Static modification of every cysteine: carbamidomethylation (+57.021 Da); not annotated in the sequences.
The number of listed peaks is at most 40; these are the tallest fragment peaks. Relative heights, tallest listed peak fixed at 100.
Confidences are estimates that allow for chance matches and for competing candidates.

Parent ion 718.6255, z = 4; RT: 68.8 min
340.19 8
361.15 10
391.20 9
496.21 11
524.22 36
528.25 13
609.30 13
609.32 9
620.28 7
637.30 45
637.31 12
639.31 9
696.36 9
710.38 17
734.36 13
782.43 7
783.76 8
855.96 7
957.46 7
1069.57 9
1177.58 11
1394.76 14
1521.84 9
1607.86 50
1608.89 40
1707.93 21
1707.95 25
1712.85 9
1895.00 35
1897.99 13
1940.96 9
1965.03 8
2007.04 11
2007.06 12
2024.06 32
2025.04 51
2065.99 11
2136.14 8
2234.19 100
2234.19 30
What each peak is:
| m/z | ion |
|---|---|
| 710.38 | y(6) |
| 1521.84 | y(13) |
| 1608.89 | y(14) |
| 1707.93 | y(15) |
| 2025.04 | y(18) |
| 1069.57 | y(19)^2+ |
| 361.15 | b(3) |
| 524.22 | b(4) |
| 637.30 | b(5) |
| 734.36 | b(6) |
| 2007.04 | y(18)-18 |
| 620.28 | b(5)-17 |
| 340.19 | int PIE |
Match: M[Oxidation]VNYIPIEGMVSQ[Deamidated]N[Deamidated]VLNKIHNIQAK
Probability correct: 0.30
Not ruled out: M[Oxidation]VNYIPIEGMVSQ[Deamidated]NVLN[Deamidated]KIHNIQAK [0.20]; M[Oxidation]VNYIPIEGMVSQN[Deamidated]VLN[Deamidated]KIHNIQAK [0.10]; M[Oxidation]VNYIPIEGMVSQ[Deamidated]NVLNKIHNIQ[Deamidated]AK [0.05]; anything else [0.35]
Same sequence; the site is what is uncertain.
Observed mass: 2870.473 Da

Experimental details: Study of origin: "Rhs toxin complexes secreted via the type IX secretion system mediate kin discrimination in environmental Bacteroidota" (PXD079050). Sample from Chryseobacterium nematophagum. The sample: material: culture supernatant (secreted proteins); genotype: wild type; time: overnight culture; extract: TCA precipitation. The proteins were cleaved with trypsin. Recorded on timsTOF HT.